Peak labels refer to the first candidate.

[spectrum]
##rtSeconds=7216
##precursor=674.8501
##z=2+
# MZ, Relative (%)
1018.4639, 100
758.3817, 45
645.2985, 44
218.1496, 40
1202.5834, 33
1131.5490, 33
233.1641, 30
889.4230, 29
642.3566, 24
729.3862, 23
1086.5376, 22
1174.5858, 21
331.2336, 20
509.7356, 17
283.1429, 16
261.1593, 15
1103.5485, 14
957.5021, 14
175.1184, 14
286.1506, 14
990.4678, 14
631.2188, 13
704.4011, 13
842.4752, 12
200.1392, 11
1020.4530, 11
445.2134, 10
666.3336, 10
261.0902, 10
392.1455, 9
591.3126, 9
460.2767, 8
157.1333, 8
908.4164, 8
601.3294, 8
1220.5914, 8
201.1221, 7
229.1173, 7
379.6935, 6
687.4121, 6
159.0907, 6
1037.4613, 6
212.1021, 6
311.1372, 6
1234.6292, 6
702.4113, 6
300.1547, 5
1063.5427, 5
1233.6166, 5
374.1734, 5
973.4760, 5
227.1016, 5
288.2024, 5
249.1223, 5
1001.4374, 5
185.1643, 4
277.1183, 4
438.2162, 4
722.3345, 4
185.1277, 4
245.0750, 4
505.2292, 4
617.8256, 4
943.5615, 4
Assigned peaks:
y(2) +AK	218.1496
y(3) +L	331.2336
y(4) +E	460.2767
y(5) +M	591.3126
y(6) +I	704.4011
y(9) +PFD	1063.5427
b(2) +RE	286.1506
b(5) +PFD	645.2985
b(6) +I	758.3817
b(6)^2+	379.6935
b(7) +M	889.4230
b(7)^2+	445.2134
b(8) +E	1018.4639
b(8)^2+	509.7356
b(9) +L	1131.5490
b(10) +A	1202.5834
y(2)-H2O	200.1392
y(2)-NH3	201.1221
y(10)-H2O	1174.5858
b(8)-NH3	1001.4374
a(8)	990.4678
a(9)	1103.5485
prec-NH3^2+	666.3336
LA-CO internal	157.1333
LA internal	185.1277
EP internal	227.1016
DI internal	229.1173
ME internal	261.0902
EPF internal	374.1734
Hits:
- REPFDIMELAK 99%
Formula: C60H97N15O18S | Error: -0.0 ppm | Share of listed intensity explained: 63% | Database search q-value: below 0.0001 | Source protein: Uncharacterized protein aq_1545 (aq_1545, O67499) | Residues: 306-316 | Taxon: Aquifex aeolicus | Precursor neutral mass: 1347.686 Da | Order not shown by the fragments: R1-E2, P3-D5

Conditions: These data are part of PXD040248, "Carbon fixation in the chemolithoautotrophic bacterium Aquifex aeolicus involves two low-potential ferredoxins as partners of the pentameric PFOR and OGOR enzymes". Species: Aquifex aeolicus. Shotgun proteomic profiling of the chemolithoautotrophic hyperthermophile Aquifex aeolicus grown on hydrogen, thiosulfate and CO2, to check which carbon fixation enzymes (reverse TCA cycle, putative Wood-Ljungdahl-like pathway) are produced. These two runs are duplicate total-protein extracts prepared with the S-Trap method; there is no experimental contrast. Conditions of this sample: strain: VF5; material: cells; medium: SME mineral medium with thiosulfate under H2/CO2; time: late exponential phase; extract: total protein extract (5% SDS), S-Trap digestion. The digesting enzyme was trypsin. Acquisition: HCD on Q Exactive.